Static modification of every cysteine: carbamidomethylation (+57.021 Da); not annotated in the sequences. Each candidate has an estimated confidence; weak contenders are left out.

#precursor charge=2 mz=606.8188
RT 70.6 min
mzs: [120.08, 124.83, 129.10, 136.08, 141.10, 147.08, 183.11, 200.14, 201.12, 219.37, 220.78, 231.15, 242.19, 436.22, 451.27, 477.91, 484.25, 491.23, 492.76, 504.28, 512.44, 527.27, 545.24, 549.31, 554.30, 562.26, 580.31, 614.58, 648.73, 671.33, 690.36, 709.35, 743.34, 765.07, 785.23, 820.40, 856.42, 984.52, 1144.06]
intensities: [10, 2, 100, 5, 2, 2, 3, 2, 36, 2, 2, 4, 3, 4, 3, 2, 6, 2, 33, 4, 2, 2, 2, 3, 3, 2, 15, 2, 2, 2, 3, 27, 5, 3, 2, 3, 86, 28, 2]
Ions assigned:
mz,ion
451.27,y3
580.31,y4
709.35,y5
856.42,y6
984.52,y7
492.76,y7^2
549.31,y8^2
504.28,b4
484.25,y7-NH3^2
201.12,a2
242.19,internal IK
562.26,internal FEER
120.08,immonium F
136.08,immonium Y
Call: DIKFEERYL
P(correct): 99%
Chemical formula: C56H85N13O17
Share of listed intensity explained: 62%
Bond coverage: 6 of 8
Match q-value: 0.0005
Species: Trichoplusia ni
Residues the ladder does not order: R7-L9

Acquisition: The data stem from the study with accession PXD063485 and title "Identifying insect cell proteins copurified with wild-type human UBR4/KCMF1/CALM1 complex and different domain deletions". The sample was obtained from Trichoplusia ni. Recorded for this sample: strain: High Five cells; material: purified recombinant human UBR4/KCMF1/CALM1 complex with copurified insect proteins; extract: HisTrap affinity and size-exclusion purification. Enzyme: Asp-N. Fragmentation was carried out by HCD, with Orbitrap Exploris 480 as the instrument.